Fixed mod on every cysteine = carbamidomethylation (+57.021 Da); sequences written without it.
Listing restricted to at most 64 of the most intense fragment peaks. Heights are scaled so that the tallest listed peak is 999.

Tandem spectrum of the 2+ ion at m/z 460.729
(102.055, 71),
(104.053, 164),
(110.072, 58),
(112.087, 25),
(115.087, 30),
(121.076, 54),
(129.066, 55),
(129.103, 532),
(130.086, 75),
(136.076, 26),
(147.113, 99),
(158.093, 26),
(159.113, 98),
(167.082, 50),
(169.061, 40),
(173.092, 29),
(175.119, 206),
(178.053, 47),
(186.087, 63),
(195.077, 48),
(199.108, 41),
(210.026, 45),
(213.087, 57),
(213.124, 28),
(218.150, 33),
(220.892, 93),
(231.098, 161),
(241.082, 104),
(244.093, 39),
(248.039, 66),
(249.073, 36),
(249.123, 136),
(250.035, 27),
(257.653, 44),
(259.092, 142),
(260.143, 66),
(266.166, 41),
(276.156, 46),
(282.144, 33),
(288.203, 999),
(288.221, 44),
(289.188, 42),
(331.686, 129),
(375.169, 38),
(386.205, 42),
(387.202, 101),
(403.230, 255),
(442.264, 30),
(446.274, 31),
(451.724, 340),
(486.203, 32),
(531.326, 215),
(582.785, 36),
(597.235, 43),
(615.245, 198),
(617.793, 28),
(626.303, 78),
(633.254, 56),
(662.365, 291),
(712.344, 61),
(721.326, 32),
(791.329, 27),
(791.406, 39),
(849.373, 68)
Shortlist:
1. EEMKDLR (prob. 0.99)
Chemical formula: C37H65N11O14S
Monoisotopic mass: 919.4433 Da
Species: Homo sapiens
Measured neutral mass: 919.443 Da
Termini: one end was not made by the enzyme
What each peak is: 102.055 a1, 104.053 M immonium, 112.087 R-NH3 immonium, 158.093 y1-NH3, 175.119 y1, 231.098 a2, 241.082 b2-H2O, 257.653 y4-NH3^2, 259.092 b2, 260.143 MK internal, 266.166 y4^2, 288.203 y2, 331.686 y5^2, 375.169 MKD internal, 386.205 y3-NH3, 387.202 y6-H2O^2, 403.230 y3, 451.724 precursor-H2O^2, 531.326 y4, 615.245 b5-H2O, 633.254 b5, 662.365 y5, 791.406 y6

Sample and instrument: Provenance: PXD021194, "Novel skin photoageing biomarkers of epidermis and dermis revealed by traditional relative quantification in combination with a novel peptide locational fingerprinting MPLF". This sample is of Homo sapiens origin. The enzyme used for digestion was trypsin. Fragment spectra were generated by HCD and measured on Q Exactive.